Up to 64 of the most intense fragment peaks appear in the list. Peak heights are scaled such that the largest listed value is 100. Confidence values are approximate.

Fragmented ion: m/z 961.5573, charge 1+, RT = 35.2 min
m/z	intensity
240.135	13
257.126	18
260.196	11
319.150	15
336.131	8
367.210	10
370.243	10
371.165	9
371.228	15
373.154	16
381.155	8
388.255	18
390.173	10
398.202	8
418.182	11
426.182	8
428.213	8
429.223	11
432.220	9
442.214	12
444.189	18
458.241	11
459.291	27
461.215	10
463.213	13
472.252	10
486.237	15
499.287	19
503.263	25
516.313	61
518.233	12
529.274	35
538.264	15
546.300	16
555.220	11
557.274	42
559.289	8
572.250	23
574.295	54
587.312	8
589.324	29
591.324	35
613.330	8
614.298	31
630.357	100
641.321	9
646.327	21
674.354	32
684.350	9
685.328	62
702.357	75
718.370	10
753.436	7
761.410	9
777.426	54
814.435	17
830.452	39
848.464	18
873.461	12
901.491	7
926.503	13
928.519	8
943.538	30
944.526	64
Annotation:
internal GAQ	257.126
y2	260.196
y3-H2O	370.243
internal NGAQ	371.165
y3	388.255
internal FNGA	390.173
internal LFNG	432.220
y4	459.291
b5-NH3	486.237
y5-NH3	499.287
b5	503.263
y5	516.313
a6	546.300
b6-NH3	557.274
b6	574.295
y6-NH3	613.330
y6	630.357
a7	674.354
b7-H2O	684.350
b7-NH3	685.328
b7	702.357
y7	777.426
b8	830.452
parent-H2O	943.538
parent-NH3	944.526
What it could be:
#1 ALFNGAQKL 99%
Modified residues: none
Chemical formula: C44H72N12O12
Error: +11.2 ppm
Share of listed intensity explained: 60%
Bond coverage: 7 of 8
Residues the ladder does not order: A1-L2

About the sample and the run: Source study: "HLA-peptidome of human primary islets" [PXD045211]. Sample: Homo sapiens. Conditions of this sample: material: pancreatic islets; clinical group: non-diabetic donor; treatment: none (untreated); extract: HLA class I-bound peptides (W6/32 immunoprecipitation). Enzyme field: none; sample not digested. MS/MS acquired on timsTOF SCP.